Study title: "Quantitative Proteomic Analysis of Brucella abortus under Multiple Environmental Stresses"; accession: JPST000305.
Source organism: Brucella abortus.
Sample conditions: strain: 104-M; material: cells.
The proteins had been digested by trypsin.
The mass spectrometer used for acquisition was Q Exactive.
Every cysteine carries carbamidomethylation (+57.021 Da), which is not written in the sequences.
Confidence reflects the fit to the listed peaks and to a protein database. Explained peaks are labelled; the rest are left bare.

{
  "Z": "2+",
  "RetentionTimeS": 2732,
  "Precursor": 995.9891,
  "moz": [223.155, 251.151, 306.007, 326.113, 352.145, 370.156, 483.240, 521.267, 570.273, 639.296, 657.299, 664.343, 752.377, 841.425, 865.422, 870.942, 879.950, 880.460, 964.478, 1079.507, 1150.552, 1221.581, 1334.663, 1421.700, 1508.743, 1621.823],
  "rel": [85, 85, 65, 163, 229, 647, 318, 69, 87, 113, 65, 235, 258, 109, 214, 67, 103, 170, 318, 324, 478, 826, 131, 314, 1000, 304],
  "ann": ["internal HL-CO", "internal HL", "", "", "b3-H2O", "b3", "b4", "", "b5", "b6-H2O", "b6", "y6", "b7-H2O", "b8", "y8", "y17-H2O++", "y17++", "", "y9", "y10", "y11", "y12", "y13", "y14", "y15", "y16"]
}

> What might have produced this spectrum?
MTHLSSLAADVNSPSAYAR
Estimated confidence: 99%

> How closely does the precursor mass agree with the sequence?
The m/z should be 995.9862 in theory, so the error is +2.9 ppm.

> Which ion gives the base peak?
m/z 1508.743 is labelled y15, which refers to the last 15 residues (SSLAADVNSPSAYAR), charge 1+.

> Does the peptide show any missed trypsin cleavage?
Missed sites: 0.